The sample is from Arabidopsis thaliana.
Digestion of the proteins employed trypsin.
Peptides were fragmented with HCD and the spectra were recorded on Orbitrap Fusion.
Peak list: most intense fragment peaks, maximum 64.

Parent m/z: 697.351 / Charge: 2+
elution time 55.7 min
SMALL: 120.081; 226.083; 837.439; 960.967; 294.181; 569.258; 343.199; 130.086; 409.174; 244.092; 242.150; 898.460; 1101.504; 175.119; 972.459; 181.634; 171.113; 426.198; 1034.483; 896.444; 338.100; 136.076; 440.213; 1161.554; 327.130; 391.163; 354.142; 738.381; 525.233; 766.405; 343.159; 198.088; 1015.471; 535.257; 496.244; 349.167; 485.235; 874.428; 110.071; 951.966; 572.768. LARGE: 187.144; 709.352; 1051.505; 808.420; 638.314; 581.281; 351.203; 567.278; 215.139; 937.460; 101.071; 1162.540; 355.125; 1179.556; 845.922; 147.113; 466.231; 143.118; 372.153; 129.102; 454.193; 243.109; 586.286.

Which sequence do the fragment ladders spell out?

In neutral form, the 2+ precursor at m/z 697.351 has a mass of 1392.687 Da.

Reading the y ions from the C-terminus, with water plus a proton (19.018) as the start:
y1 147.113: +128.095 = K
y2 294.181: +147.068 = F
y3 351.203: +57.022 = G
y4 466.231: +115.028 = D
y5 567.278: +101.047 = T
y6 638.314: +71.036 = A
y7 709.352: +71.038 = A
y8 808.420: +99.068 = V
y9 937.460: +129.040 = E
y10 1051.505: +114.045 = N
y11 1179.556: +128.051 = Q
From the end of the y ladder to the whole peptide (MH+): 214.14 = possibly L/I + T (order not shown)

b series, reading in from the N-terminus, initial value a proton (1.007):
b2 215.139: +214.132 = possibly L/I + T (order not shown)
b3 343.199: +128.060 = Q
b5 586.286: +243.087 = possibly D + Q, or E + N, or G + W (order not shown)

That gives {214.132}QNEVAATDGFK; these steps do not settle the rest.

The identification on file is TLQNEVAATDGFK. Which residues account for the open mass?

214.132: TL, 214.132 by calculation
Peptide mass: 1392.689 Da (calculated).

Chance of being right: 99%
Ion assignments:
ion	m/z
a2	187.144
y7	709.352
y10	1051.505
y8	808.420
y6	638.314
y11-H2O 2+	581.281
y3	351.203
y5	567.278
b2	215.139
y9	937.460
imm(Q)	101.071
y11-NH3	1162.540
y11	1179.556
y1	147.113
y4	466.231
int(VA-CO)	143.118
int(QNE)	372.153
y1-H2O	129.102
int(QN)	243.109
b5	586.286
imm(F)	120.081
int(NE-H2O)	226.083
y2	294.181
b5-NH3	569.258
b3	343.199
y1-NH3	130.086
int(NE)	244.092
int(LQ)	242.150
int(VA)	171.113
y10-NH3	1034.483
b4-NH3	440.213
y11-H2O	1161.554
int(QNE-H2O)	354.142
b7-H2O	738.381
int(NEV)	343.159
int(LQNE)	485.235